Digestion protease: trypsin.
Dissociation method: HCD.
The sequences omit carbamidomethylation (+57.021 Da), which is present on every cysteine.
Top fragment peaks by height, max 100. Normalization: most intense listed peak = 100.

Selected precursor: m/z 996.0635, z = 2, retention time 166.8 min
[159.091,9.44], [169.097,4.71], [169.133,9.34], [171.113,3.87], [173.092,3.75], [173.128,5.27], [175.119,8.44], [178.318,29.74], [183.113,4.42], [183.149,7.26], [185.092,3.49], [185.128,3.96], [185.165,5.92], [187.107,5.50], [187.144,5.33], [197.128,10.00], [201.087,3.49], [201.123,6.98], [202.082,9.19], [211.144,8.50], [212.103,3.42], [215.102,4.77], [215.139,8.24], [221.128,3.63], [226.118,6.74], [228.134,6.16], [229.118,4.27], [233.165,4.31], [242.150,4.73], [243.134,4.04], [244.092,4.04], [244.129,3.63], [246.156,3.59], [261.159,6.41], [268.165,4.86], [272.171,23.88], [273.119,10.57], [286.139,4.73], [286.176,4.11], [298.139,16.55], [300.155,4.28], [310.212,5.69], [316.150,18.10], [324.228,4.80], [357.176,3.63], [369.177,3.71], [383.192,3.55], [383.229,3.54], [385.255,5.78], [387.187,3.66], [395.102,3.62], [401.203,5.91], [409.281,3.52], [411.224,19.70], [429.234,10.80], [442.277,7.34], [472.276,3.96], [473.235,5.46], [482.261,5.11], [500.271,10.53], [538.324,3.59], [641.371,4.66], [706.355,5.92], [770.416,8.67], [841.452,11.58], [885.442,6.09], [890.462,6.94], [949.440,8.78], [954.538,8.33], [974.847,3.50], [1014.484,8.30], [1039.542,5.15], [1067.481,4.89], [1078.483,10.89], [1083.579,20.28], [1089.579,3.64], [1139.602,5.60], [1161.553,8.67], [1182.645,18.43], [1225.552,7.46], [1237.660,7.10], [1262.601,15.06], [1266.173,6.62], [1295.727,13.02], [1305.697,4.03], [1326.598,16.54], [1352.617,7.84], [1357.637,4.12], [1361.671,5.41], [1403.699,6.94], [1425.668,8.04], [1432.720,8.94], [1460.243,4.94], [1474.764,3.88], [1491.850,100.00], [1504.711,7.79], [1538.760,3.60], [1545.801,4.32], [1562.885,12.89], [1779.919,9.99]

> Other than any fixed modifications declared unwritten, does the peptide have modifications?
No.

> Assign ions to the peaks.
175.119	y1 +R
272.171	y2 +P
385.255	y3 +I
442.277	y4 +G
641.371	y6 +QA
770.416	y7 +E
841.452	y8 +A
954.538	y9 +L
1083.579	y10 +E
1182.645	y11 +V
1295.727	y12 +L
1491.850	y14 +PV
1562.885	y15 +A
215.102	b2 +DV
316.150	b3 +T
429.234	b4 +L
500.271	b5 +A
298.139	b3-H2O
411.224	b4-H2O
482.261	b5-H2O
187.107	a2
472.276	a5
169.097	int AP
169.133	int PV-CO
171.113	int GI
173.092	int AE-CO
173.128	int VT-CO
183.113	int VT-H2O
183.149	int IP-CO
185.128	int LA
187.144	int TL-CO
197.128	int PV
201.087	int AE
201.123	int VT
211.144	int IP
215.139	int TL
229.118	int VE
242.150	int AGI
243.134	int EL
268.165	int APV
286.176	int TLA
310.212	int PVL
383.229	int TLAP
409.281	int PVLV
538.324	int PVLVE

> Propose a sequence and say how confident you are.
DVTLAPVLVELAEQAGIPR (prob. 99%)

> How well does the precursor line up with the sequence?
Calculated m/z: 996.0622; error: +1.3 ppm.